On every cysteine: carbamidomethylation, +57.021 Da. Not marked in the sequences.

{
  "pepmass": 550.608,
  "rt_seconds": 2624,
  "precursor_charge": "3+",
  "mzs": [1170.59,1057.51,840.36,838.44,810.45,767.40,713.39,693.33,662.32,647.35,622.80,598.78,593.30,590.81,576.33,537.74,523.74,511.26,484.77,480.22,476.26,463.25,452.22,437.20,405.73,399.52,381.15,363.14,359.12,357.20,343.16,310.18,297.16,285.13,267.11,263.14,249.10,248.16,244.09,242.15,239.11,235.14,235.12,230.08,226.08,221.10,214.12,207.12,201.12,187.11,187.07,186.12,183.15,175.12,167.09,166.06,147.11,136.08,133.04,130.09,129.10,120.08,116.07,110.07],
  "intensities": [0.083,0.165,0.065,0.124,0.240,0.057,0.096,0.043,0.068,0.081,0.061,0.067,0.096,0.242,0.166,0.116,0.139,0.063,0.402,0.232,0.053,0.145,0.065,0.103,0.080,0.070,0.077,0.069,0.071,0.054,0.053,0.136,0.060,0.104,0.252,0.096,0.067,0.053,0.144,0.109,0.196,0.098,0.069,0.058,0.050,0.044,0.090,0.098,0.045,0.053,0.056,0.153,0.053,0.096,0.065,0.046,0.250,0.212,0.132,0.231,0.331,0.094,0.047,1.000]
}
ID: HENVISCPHLGASTK (prob. 0.99)
Modified residues: only the fixed ones
Explained intensity: 67%
Bonds covered: 11 of 14
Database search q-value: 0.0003
Protein's organism: Bos taurus
Cleavage: one end was not made by the enzyme
Fragment matches:
| m/z | ion |
|---|---|
| 147.11 | y1 |
| 248.16 | y2 |
| 463.25 | y5 |
| 576.33 | y6 |
| 713.39 | y7 |
| 357.20 | y7(2+) |
| 810.45 | y8 |
| 405.73 | y8(2+) |
| 1057.51 | y10 |
| 1170.59 | y11 |
| 267.11 | b2 |
| 381.15 | b3 |
| 480.22 | b4 |
| 593.30 | b5 |
| 297.16 | b5(2+) |
| 840.36 | b7 |
| 537.74 | b9(2+) |
| 622.80 | b11(2+) |
| 129.10 | y1-H2O |
| 130.09 | y1-NH3 |
| 116.07 | y2-NH3(2+) |
| 249.10 | b2-H2O |
| 363.14 | b3-H2O |
| 662.32 | b6-H2O |
| 239.11 | a2 |
| 452.22 | a4 |
| 186.12 | NV-CO internal |
| 201.12 | IS internal |
| 207.12 | PH-CO internal |
| 214.12 | NV internal |
| 226.08 | EN-H2O internal |
| 235.12 | PH internal |
| 242.15 | LGA internal |
| 244.09 | EN internal |
| 343.16 | ENV internal |
| 476.26 | PHLGA internal |
| 110.07 | H immonium |
| 133.04 | C(cam) immonium |

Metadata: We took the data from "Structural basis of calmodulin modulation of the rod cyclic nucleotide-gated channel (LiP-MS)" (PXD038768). Sample from Bos taurus. Sample conditions: material: rod outer segment membranes. Peptides were produced with trypsin as the protease. For these measurements the instrument was Orbitrap Exploris 480 and fragmentation was done by HCD.